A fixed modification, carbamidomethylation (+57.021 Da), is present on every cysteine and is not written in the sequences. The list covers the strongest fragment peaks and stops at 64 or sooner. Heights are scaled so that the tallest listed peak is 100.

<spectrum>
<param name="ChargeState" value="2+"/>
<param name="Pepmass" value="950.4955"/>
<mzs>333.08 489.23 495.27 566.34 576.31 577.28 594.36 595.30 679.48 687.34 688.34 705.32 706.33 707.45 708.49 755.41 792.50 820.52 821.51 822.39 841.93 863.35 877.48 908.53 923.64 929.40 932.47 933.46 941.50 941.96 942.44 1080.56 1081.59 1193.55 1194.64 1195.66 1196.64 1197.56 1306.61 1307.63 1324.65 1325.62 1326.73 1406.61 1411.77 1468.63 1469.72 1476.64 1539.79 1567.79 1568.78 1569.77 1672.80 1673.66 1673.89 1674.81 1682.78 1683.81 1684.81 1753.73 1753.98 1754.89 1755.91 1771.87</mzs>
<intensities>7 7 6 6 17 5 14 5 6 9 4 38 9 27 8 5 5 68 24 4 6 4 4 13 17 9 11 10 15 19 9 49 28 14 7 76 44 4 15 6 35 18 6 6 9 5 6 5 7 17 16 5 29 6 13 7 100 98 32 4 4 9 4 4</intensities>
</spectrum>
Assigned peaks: 333.08 -> y(3) +DAK; 489.23 -> y(5) +GV; 705.32 -> y(7) +ES; 1193.55 -> y(11); 1306.61 -> y(12) +L; 1476.64 -> y(14) +AV; 1672.80 -> y(16) +PV; 495.27 -> b(5); 594.36 -> b(6) +V; 707.45 -> b(7) +L; 820.52 -> b(8) +L; 1195.66 -> b(11) +MED; 1324.65 -> b(12) +E; 1411.77 -> b(13) +S; 1468.63 -> b(14) +G; 1567.79 -> b(15) +V; 1682.78 -> b(16) +D; 841.93 -> b(16)^2+; 1753.98 -> b(17) +A; 877.48 -> b(17)^2+; 687.34 -> y(7)-18; 932.47 -> y(9)-17; 566.34 -> a(6); 679.48 -> a(7); 792.50 -> a(8); 923.64 -> a(9); 1539.79 -> a(15); 576.31 -> y(6) or b(6)-18; 1080.56 -> y(10) or b(10); 941.50 -> parent-18^2+; 595.30 -> b(6) isotope; 706.33 -> y(7) isotope; 708.49 -> b(7) isotope; 821.51 -> b(8) isotope; 1194.64 -> y(11) isotope; 1196.64 -> b(11) isotope; 1325.62 -> b(12) isotope; 1469.72 -> b(14) isotope; 1568.78 -> b(15) isotope; 1673.66 -> y(16) isotope; 1683.81 -> b(16) isotope
Suggested sequence: ARPVAVLLMEDESGVDAK, confident
Calculated monoisotopic mass: 1898.9772 Da
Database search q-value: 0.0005
Taxon: Acidithiobacillus caldus
Neutral mass: 1898.976 Da

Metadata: Derived from Acidithiobacillus caldus. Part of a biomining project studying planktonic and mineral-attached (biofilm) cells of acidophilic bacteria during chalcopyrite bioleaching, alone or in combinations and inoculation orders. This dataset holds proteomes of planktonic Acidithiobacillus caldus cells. Conditions of this sample: material: planktonic cells. Digestion was done with trypsin. Tandem mass spectra were obtained on LTQ Orbitrap Elite. MS2 resolution: low (0.5 m/z tolerance).